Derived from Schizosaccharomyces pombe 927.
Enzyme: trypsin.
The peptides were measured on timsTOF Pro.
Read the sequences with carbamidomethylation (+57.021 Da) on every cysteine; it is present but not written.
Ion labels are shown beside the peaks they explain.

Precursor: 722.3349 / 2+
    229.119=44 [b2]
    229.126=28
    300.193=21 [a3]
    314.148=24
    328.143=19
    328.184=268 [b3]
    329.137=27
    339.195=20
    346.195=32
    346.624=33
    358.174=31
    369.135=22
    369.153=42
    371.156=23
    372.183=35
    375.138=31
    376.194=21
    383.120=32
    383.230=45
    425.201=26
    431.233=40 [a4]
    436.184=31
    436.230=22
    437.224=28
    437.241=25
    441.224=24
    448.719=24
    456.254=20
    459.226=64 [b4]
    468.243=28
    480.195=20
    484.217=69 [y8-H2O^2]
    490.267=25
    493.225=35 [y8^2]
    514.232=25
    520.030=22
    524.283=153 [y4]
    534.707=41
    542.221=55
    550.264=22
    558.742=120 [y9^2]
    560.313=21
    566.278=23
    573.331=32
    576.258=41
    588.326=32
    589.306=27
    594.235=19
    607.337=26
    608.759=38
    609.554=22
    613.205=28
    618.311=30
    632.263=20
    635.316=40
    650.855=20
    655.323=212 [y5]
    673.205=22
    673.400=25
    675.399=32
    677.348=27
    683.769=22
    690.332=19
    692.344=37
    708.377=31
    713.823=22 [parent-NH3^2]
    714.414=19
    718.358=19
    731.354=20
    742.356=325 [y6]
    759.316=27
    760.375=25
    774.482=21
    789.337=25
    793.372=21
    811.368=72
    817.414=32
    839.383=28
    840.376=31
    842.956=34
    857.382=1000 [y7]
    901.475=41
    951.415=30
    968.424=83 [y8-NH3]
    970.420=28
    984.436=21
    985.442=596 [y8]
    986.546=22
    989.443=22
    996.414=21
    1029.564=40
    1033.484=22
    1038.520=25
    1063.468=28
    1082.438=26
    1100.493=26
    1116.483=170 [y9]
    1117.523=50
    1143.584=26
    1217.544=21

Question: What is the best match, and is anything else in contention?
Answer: {"LDVMQN(deam)SMSVYR": "99%"}

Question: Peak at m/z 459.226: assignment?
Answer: That peak, m/z 459.226, is b4: the first 4 residues (LDVM), charge 1+.